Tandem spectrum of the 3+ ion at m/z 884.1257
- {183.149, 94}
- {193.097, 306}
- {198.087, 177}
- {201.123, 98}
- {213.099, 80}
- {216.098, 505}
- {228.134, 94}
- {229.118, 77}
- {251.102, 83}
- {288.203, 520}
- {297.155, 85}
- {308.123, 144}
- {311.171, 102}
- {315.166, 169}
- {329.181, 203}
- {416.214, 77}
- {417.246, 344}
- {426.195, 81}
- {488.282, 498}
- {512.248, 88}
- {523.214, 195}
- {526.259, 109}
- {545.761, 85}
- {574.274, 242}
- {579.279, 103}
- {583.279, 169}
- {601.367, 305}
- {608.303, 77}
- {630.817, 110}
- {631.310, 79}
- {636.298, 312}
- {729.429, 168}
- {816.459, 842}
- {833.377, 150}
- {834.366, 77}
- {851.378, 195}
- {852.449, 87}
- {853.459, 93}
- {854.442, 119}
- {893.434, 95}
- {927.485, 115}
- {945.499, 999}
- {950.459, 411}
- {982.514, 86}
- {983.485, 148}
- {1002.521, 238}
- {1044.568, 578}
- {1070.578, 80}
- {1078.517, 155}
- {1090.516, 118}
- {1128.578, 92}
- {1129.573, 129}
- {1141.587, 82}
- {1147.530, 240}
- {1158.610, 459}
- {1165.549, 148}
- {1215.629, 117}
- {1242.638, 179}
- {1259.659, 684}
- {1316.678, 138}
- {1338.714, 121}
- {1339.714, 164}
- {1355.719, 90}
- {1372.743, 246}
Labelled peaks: 193.097 [a1] | 198.087 [int SQ-H2O] | 201.123 [int LS] | 216.098 [int SQ] | 228.134 [int QV] | 229.118 [int VE] | 288.203 [y2] | 297.155 [int SQV-H2O] | 308.123 [b2] | 311.171 [int SQL-H2O] | 315.166 [int SQV] | 329.181 [int SQL] | 416.214 [int SSQL] | 417.246 [y3] | 488.282 [y4] | 523.214 [b4] | 601.367 [y5] | 608.303 [a5] | 636.298 [b5] | 729.429 [y6] | 816.459 [y7] | 833.377 [b7-H2O] | 834.366 [b7-NH3] | 927.485 [y8-H2O] | 945.499 [y8] | 950.459 [b8] | 1044.568 [y9] | 1078.517 [b9] | 1141.587 [y10-NH3] | 1147.530 [b10-H2O] | 1158.610 [y10] | 1165.549 [b10] | 1242.638 [y11-NH3] | 1259.659 [y11] | 1355.719 [y12-NH3] | 1372.743 [y12]
Sequence: [Carbamidomethyl]-YSSQLSQVQSLITNVESQLAEIR (40%)

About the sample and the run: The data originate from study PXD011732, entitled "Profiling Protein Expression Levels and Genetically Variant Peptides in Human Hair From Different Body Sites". Sample: Homo sapiens. Protein cleavage by trypsin. Acquisition: HCD on Q Exactive.